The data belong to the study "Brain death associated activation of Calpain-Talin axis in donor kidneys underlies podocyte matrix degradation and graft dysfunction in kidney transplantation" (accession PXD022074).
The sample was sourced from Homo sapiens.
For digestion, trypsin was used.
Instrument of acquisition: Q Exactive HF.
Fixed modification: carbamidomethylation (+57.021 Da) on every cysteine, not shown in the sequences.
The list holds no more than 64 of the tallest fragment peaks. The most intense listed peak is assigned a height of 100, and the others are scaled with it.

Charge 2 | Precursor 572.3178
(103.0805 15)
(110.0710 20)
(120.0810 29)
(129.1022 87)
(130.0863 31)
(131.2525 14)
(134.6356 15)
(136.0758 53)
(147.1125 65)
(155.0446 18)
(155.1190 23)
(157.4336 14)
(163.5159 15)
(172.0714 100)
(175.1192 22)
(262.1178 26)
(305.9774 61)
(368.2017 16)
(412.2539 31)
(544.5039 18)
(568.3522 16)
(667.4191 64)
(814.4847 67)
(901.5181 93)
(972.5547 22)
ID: GNASFVRPPAK [99%]
Elemental formula: C51H82N16O14; Backbone bonds with an ion: 7 of 10; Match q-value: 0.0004
Explained peaks: 147.1125 [y1 +K]; 412.2539 [y4 +PPA]; 568.3522 [y5 +R]; 667.4191 [y6 +V]; 814.4847 [y7 +F]; 901.5181 [y8 +S]; 972.5547 [y9 +A]; 172.0714 [b2 +GN]; 129.1022 [y1-H2O]; 130.0863 [y1-NH3]; 155.0446 [b2-NH3]; 120.0810 [F immonium]